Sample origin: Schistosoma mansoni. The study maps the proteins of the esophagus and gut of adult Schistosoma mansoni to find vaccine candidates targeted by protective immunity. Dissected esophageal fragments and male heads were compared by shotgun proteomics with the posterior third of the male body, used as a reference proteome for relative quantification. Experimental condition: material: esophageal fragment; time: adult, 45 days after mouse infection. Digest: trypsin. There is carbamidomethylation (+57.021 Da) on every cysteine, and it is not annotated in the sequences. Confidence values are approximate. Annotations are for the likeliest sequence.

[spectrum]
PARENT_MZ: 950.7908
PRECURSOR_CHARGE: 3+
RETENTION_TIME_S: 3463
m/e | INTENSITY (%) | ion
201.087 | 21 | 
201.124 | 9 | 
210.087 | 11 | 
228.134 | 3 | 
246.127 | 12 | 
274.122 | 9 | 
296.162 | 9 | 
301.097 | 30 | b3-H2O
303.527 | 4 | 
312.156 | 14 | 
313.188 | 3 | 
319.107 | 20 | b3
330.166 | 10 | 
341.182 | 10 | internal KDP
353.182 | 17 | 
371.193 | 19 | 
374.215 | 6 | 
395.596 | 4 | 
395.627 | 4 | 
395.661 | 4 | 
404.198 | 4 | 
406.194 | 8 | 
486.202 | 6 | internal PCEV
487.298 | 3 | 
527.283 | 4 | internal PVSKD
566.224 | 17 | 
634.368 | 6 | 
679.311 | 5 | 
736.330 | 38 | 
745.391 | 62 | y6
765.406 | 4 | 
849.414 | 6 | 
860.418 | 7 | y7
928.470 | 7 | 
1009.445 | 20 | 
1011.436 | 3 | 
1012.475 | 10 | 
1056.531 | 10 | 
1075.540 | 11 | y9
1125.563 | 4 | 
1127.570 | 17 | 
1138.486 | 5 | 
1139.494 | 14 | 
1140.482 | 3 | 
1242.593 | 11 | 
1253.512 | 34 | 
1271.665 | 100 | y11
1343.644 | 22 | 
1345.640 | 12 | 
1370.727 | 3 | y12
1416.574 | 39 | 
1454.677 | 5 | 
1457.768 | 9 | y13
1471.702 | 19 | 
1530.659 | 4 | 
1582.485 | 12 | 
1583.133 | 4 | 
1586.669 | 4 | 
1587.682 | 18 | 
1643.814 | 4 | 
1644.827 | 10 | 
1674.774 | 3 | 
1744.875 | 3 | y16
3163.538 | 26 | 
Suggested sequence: GTCIVDESMLTGESVPVSKDPCEVLK - 90%
Mods: only the fixed ones; Molecular formula: C119H200N30O44S3; Theoretical neutral mass: 2849.3497 Da; Matched intensity: 32%; Cleavages seen: 8 of 25; Protein's organism: Schistosoma mansoni; Neutral mass: 2849.351 Da; Order not shown by the fragments: G1-C3, I4-L10, T11-E13, P16-V17, S18-K19, P21-K26
Looks chimeric with: VTEVQTDAQYMFLAQR (2+, m/z 950.47): b2 201.124, b3 330.166, y3 374.215, y4 487.298, y5 634.368, y6 765.406, y7 928.470, y8 1056.531, y9 1127.570, y10 1242.593, y11 1343.644, y12 1471.702